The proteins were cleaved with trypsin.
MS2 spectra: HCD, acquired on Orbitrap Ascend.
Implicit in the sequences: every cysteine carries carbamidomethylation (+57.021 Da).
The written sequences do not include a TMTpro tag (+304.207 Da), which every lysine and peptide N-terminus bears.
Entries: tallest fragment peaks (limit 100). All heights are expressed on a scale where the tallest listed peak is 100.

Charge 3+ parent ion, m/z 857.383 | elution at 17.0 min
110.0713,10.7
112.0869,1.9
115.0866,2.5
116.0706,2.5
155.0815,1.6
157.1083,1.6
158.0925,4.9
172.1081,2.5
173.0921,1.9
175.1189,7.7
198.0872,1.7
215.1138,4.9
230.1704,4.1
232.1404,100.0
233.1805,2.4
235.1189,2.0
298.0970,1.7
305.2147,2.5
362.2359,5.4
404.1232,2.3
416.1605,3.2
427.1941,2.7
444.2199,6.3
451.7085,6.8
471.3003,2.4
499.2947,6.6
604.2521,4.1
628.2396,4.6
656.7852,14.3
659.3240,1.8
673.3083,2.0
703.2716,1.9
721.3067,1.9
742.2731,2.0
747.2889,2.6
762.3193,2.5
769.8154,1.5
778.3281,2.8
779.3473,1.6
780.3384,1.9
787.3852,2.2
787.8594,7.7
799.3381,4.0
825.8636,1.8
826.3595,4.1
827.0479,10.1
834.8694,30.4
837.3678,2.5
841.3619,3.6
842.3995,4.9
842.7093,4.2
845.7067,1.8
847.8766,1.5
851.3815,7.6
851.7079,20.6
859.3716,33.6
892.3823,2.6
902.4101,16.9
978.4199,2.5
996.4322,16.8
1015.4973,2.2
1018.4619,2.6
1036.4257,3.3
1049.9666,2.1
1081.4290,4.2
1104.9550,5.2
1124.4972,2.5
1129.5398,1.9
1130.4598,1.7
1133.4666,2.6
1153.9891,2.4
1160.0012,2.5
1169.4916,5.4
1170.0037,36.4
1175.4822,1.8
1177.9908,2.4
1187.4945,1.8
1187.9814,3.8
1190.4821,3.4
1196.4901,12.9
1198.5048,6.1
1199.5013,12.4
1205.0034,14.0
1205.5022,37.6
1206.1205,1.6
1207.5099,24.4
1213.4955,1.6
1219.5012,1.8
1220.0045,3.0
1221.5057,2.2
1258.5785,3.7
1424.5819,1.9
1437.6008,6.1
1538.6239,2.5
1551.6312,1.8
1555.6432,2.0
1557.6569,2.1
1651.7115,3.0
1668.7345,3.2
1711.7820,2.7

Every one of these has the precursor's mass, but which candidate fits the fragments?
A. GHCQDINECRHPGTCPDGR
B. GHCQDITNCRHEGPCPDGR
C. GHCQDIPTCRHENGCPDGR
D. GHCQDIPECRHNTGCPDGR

A

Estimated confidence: 0.99
Ions assigned:
110.0713 → H immonium
112.0869 → R-NH3 immonium
155.0815 → PG internal
157.1083 → y1-H2O
158.0925 → y1-NH3
175.1189 → y1
215.1138 → y2-NH3
232.1404 → y2
235.1189 → HP internal
298.0970 → HC internal
305.2147 → whole tag
362.2359 → b1
404.1232 → CQD internal
416.1605 → PGTC internal
427.1941 → y4-NH3
444.2199 → y4
451.7085 → b5 2+
471.3003 → a2
499.2947 → b2
604.2521 → y5
628.2396 → PGTCPD internal
656.7852 → y11 2+
659.3240 → b3
721.3067 → y12 2+
762.3193 → y7
769.8154 → y13-NH3 2+
778.3281 → y13 2+
779.3473 → b10-NH3 2+
787.3852 → b4
787.8594 → b10 2+
825.8636 → y14-H2O 2+
826.3595 → y14-NH3 2+
834.8694 → y14 2+
841.3619 → y8-H2O
847.8766 → b11-NH3 2+
851.3815 → precursor-H2O 3+
851.7079 → precursor-NH3 3+
859.3716 → y8
892.3823 → y15 2+
902.4101 → b5
978.4199 → y9-H2O
996.4322 → y9
1015.4973 → b6
1036.4257 → y17 2+
1104.9550 → y18 2+
1129.5398 → b7
1170.0037 → b17 2+
1198.5048 → b18 2+
1258.5785 → b8
1424.5819 → y12-NH3
1538.6239 → y13-NH3
1555.6432 → y13
1651.7115 → y14-NH3
1668.7345 → y14
1711.7820 → b11